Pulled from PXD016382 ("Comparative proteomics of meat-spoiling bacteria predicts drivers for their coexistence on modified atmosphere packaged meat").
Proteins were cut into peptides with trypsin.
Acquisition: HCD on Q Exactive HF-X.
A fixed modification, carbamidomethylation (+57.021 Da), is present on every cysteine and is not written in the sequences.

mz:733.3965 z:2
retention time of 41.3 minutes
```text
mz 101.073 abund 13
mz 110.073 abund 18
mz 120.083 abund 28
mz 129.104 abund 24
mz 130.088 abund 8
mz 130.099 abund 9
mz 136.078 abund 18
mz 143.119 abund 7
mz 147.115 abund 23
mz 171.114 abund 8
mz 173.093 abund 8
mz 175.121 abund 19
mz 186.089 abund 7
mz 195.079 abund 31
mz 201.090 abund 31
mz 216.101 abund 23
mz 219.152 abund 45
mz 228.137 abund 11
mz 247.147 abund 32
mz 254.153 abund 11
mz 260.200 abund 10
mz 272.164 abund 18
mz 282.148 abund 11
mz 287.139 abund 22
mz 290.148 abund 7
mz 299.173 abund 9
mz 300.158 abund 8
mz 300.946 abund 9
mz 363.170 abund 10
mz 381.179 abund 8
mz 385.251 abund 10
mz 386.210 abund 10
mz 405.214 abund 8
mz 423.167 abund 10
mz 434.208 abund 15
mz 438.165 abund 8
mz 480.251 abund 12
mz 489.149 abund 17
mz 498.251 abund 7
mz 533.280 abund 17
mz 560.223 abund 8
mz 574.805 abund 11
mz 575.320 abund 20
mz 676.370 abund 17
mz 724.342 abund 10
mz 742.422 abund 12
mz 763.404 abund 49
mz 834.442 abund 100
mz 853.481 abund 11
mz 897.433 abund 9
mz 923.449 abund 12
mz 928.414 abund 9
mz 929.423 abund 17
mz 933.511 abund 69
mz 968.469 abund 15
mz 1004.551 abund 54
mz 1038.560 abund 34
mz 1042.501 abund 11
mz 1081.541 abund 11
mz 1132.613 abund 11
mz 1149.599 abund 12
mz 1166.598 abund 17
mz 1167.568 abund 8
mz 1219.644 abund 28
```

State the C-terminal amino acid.
It is arginine (R).

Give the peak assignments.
{"175.121": "y1", "405.214": "y3", "575.320": "y5", "676.370": "y6", "763.404": "y7", "834.442": "y8", "933.511": "y9", "1004.551": "y10", "1132.613": "y11", "1219.644": "y12", "247.147": "b2", "533.280": "b5", "287.139": "y2-NH3", "219.152": "a2", "143.119": "internal-AV-CO", "171.114": "internal-AV", "216.101": "internal-SQ", "254.153": "internal-TGL-H2O", "272.164": "internal-TGL", "299.173": "internal-QAV", "363.170": "internal-FSQ", "386.210": "internal-SQAV", "434.208": "internal-FSQA", "101.073": "imm. Q", "120.083": "imm. F"}

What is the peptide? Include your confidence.
VFSQAVASTGLTER (0.99)

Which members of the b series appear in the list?
b2 and b5.